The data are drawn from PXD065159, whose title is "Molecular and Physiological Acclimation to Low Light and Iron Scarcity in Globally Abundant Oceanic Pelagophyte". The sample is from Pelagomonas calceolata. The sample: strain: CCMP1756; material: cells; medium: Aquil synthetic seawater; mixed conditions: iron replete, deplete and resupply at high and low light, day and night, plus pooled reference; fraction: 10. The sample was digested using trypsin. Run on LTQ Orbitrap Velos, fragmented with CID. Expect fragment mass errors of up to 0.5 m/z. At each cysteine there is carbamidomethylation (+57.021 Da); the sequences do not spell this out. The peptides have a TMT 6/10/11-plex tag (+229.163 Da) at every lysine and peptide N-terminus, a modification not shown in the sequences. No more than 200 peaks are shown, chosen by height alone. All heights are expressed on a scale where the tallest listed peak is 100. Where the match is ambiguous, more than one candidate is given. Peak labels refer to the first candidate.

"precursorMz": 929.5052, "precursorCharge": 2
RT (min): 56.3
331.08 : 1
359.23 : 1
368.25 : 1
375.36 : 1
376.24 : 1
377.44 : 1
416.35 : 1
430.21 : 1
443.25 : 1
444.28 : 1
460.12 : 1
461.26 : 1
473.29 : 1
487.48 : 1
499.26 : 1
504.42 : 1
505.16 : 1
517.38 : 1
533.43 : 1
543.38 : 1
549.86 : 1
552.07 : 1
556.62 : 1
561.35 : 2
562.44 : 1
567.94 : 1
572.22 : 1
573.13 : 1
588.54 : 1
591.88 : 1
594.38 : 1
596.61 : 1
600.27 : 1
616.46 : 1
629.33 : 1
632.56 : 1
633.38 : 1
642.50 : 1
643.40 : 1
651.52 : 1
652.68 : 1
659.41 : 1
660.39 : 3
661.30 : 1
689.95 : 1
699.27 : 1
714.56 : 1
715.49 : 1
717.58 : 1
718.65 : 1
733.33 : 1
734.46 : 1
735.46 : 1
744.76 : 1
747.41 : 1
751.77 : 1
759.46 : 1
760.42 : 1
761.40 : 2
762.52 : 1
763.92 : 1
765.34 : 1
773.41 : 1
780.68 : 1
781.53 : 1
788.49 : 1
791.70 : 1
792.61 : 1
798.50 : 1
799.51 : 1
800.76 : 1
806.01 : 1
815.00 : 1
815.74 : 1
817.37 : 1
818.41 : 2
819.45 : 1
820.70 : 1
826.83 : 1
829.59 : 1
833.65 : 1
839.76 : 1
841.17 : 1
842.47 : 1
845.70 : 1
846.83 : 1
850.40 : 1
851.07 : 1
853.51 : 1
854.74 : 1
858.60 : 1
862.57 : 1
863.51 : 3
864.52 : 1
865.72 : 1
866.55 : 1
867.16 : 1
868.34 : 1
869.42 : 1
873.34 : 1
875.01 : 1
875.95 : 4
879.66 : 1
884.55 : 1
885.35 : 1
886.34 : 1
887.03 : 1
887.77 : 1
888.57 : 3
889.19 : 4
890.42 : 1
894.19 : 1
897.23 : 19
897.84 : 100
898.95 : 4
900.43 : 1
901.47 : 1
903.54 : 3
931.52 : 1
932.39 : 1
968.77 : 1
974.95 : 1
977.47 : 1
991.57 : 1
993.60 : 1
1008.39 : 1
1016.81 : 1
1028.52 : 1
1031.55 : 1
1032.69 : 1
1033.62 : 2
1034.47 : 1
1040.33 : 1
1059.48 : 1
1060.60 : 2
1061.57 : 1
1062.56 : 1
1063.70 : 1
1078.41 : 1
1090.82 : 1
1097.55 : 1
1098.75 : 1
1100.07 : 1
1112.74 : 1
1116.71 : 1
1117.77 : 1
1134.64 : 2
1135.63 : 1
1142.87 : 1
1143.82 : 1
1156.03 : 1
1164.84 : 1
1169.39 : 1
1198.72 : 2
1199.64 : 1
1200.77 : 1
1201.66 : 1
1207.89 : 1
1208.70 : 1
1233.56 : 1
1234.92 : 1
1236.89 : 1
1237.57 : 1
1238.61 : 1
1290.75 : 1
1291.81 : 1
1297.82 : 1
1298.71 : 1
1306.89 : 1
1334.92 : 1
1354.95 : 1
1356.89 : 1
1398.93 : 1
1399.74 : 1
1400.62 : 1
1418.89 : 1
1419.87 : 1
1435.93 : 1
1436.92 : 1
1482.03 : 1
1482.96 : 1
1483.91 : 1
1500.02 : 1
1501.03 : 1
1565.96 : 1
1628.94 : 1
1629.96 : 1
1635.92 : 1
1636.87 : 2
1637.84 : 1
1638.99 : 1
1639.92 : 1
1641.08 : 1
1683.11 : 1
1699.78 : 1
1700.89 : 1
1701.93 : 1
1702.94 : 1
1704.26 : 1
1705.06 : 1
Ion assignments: 1198.72 y8 | 561.35 b3 | 660.39 b4 | 761.40 b5 | 818.41 b6 | 903.54 a7 | 562.44 b3 13C | 661.30 b4 13C | 762.52 b5 13C | 819.45 b6 13C | 1199.64 y8 13C
Call: ETTVTGIEM[+15.9949]FQK (confidence 90%)
Modified residues: oxidation on M9 | Monoisotopic mass: 1856.9959 Da | Precursor error: -0.1 ppm | Intensity explained: 8% | Cleavages seen: 4 of 11 | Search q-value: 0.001 | Residues whose order the peaks leave open: E1-T3, I7-K12